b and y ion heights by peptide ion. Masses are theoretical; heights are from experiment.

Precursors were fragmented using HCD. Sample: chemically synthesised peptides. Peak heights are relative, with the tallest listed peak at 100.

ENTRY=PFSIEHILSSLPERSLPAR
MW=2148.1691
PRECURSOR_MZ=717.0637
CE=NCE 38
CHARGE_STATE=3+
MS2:
(175.12, 48) y1
(245.13, 47) b2
(246.16, 3) y2
(332.16, 58) b3
(343.21, 15) y3
(350.22, 8) y6(2+)
(445.24, 6) b4
(456.29, 4) y4
(463.26, 7) y8(2+)
(543.32, 14) y5
(563.32, 10) y10(2+)
(574.29, 8) b5
(606.84, 27) y11(2+)
(663.38, 79) y12(2+)
(711.35, 13) b6
(719.92, 70) y13(2+)
(788.45, 100) y14(2+)
(824.43, 4) b7
(852.97, 68) y15(2+)
(909.52, 36) y16(2+)
(925.52, 5) y8
(953.03, 65) y17(2+)
(1026.57, 30) y18(2+)
(1212.67, 5) y11

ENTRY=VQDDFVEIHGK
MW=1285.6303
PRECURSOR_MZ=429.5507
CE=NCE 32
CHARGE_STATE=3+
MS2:
(147.11, 4) y1
(171.10, 3) y3(2+)
(204.13, 39) y2
(227.64, 3) y4(2+)
(228.13, 27) b2
(292.16, 2) y5(2+)
(341.19, 100) y3
(341.70, 6) y6(2+)
(343.16, 5) b3
(415.23, 8) y7(2+)
(454.28, 40) y4
(458.19, 15) b4
(472.75, 3) y8(2+)
(530.26, 3) y9(2+)
(583.32, 81) y5
(594.29, 1) y10(2+)
(605.26, 6) b5
(682.39, 44) y6
(704.33, 1) b6
(944.48, 4) y8
(1059.51, 2) y9

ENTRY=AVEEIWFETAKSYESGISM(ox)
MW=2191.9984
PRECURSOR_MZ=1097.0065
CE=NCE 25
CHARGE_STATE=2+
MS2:
(166.05, 11) y1
(171.11, 3) b2
(253.09, 100) y2
(300.16, 4) b3
(366.17, 6) y3
(423.19, 13) y4
(429.20, 23) b4
(510.22, 22) y5
(542.28, 20) b5
(639.27, 8) y6
(728.36, 15) b6
(802.33, 4) y7
(842.40, 2) b14(2+)
(875.43, 12) b7
(889.36, 9) y8
(914.43, 7) b16(2+)
(970.97, 4) b17(2+)
(1004.47, 11) b8
(1011.95, 1) y17(2+)
(1014.48, 5) b18(2+)
(1017.46, 14) y9
(1088.49, 22) y10
(1105.52, 5) b9
(1176.56, 6) b10
(1189.54, 13) y11
(1318.58, 12) y12
(1391.68, 4) b12
(1465.65, 12) y13
(1554.75, 2) b13
(1651.73, 9) y14
(1683.79, 6) b14
(1940.93, 4) b17

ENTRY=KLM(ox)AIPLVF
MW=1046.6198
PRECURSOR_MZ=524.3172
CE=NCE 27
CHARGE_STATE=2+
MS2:
(166.09, 44) y1
(265.15, 17) y2
(287.18, 3) b5(2+)
(335.70, 23) b6(2+)
(389.22, 1) b3
(392.24, 3) b7(2+)
(441.78, 1) b8(2+)
(460.26, 1) b4
(475.29, 6) y4
(573.34, 30) b5
(670.40, 3) b6
(783.48, 100) b7
(882.55, 40) b8

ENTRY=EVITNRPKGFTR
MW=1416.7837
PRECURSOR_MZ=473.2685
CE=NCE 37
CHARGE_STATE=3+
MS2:
(175.12, 15) y1
(229.12, 8) b2
(276.17, 2) y2
(304.68, 1) y5(2+)
(342.20, 1) b3
(353.21, 2) y6(2+)
(423.24, 2) y3
(431.26, 5) y7(2+)
(443.25, 1) b4
(480.26, 12) y4
(488.28, 22) y8(2+)
(538.80, 100) y9(2+)
(595.34, 74) y10(2+)
(608.35, 3) y5
(644.88, 5) y11(2+)
(705.40, 20) y6

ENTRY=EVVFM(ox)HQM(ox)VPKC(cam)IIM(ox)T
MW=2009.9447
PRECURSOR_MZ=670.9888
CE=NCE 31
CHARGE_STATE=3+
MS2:
(120.07, 37) y1
(229.12, 82) b2
(267.10, 100) y2
(328.19, 10) b3
(380.18, 12) y3
(517.73, 4) b8(2+)
(653.30, 20) y5
(759.85, 18) b12(2+)
(842.39, 25) y13(2+)
(878.45, 42) y7
(891.92, 34) y14(2+)
(1133.51, 25) b9

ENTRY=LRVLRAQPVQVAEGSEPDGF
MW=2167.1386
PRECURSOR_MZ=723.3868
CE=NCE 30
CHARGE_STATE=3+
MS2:
(166.09, 14) y1
(223.11, 11) y2
(270.19, 1) b2
(319.73, 1) b5(2+)
(338.13, 6) y3
(355.25, 1) b6(2+)
(369.26, 1) b3
(419.27, 1) b7(2+)
(435.19, 75) y4
(467.80, 1) b8(2+)
(482.34, 1) b4
(517.34, 2) b9(2+)
(564.23, 1) y5
(581.36, 7) b10(2+)
(630.90, 8) b11(2+)
(638.45, 1) b5
(666.42, 11) b12(2+)
(708.28, 1) y7
(730.94, 16) b13(2+)
(759.45, 9) b14(2+)
(802.97, 12) b15(2+)
(837.33, 1) y8
(867.49, 100) b16(2+)
(916.01, 1) b17(2+)
(973.53, 10) b18(2+)
(1002.04, 6) b19(2+)

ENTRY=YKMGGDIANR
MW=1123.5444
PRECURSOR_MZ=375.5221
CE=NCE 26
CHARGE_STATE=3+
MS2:
(175.12, 15) y1
(180.60, 2) y3(2+)
(237.15, 2) y4(2+)
(289.16, 25) y2
(292.17, 8) b2
(326.64, 5) b6(2+)
(360.20, 100) y3
(423.21, 4) b3
(473.28, 11) y4
(480.23, 1) b4
(481.25, 10) y9(2+)
(537.25, 2) b5
(588.31, 2) y5
(645.33, 2) y6
(652.28, 34) b6
(702.35, 10) y7
(765.36, 3) b7
(833.39, 4) y8

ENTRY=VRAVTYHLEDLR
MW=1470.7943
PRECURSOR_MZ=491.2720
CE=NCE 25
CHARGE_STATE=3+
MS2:
(175.12, 3) y1
(256.18, 1) b2
(264.17, 1) b5(2+)
(288.20, 90) y2
(323.18, 1) y5(2+)
(327.21, 1) b3
(391.71, 13) y6(2+)
(403.23, 3) y3
(414.23, 44) b7(2+)
(426.28, 1) b4
(470.77, 15) b8(2+)
(473.24, 1) y7(2+)
(523.77, 1) y8(2+)
(527.33, 5) b5
(532.27, 18) y4
(535.29, 7) b9(2+)
(573.30, 1) y9(2+)
(592.81, 100) b10(2+)
(608.82, 2) y10(2+)
(645.36, 25) y5
(649.35, 1) b11(2+)
(690.39, 21) b6
(782.42, 2) y6
(827.45, 3) b7
(945.48, 1) y7

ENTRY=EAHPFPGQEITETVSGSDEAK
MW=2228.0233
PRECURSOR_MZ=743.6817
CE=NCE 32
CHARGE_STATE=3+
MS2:
(147.11, 12) y1
(218.15, 14) y2
(338.15, 24) b3
(347.19, 7) y3
(432.70, 7) b8(2+)
(462.22, 5) y4
(497.22, 18) b9(2+)
(549.25, 7) y5
(553.77, 5) b10(2+)
(582.27, 27) b5
(604.29, 13) b11(2+)
(606.27, 49) y6
(693.30, 100) y7
(736.34, 6) b7
(792.37, 42) y8
(864.40, 22) b8
(893.42, 45) y9
(993.44, 52) b9
(1022.46, 20) y10
(1106.53, 28) b10
(1123.51, 32) y11
(1207.57, 5) b11